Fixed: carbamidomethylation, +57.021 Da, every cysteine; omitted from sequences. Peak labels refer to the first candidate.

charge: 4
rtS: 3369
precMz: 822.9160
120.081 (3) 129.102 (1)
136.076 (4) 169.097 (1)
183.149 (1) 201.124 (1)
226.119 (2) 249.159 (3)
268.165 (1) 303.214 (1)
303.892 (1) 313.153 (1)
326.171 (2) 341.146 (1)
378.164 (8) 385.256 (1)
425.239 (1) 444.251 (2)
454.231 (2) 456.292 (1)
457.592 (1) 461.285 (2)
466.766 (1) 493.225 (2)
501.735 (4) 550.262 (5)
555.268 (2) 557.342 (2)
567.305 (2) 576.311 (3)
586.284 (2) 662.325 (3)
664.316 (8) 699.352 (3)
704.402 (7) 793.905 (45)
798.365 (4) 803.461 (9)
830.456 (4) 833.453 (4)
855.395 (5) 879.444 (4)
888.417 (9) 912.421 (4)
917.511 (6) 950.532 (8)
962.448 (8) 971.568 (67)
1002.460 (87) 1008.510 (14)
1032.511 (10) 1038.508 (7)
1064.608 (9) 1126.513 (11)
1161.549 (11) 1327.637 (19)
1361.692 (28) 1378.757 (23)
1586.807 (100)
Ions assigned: 461.285 is y3 +WKK, 576.311 is y4 +D, 917.511 is y7 +LEV, 1361.692 is y11, 1586.807 is y13 +PQ, 793.905 is y13 2+, 567.305 is y14 3+ +I, 662.325 is b6, 888.417 is b8 +PE, 1002.460 is b9 +N, 501.735 is b9 2+, 550.262 is b10 2+ +P, 1327.637 is b12 +ID, 664.316 is b12 2+, 129.102 is y1-H2O, 493.225 is b9-NH3 2+, 201.124 is int SL, 226.119 is int PQ, 326.171 is int PID, 341.146 is int PEN, 378.164 is int DVY, 425.239 is int PIDV, 454.231 is int ENPI, 120.081 is imm F, 136.076 is imm Y
Leading candidate: FGDSVRPENPIDVYIPQSLEDLEVDWKK (90%)
Modified residues: none; Calculated mass: 3287.6350 Da; Share of listed intensity explained: 60%; Bonds covered: 11 of 27; Source protein: Small ribosomal subunit protein uS10 domain-containing protein (PPAR00522_LOCUS13514, A0A7S0V288); Order not shown by the fragments: F1-R6, P7-E8, I11-D12, V13-Y14, P16-Q17, S18-D21, L22-V24, W26-K28

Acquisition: The biological source of the sample is Polytomella sp. SAG 198.80. Recorded for this sample: strain: SAG 198.80; material: cells; medium: HAP medium with acetate (1 gC/L); time: exponential growth phase. Protease used: trypsin. Analysis was carried out on Q Exactive HF.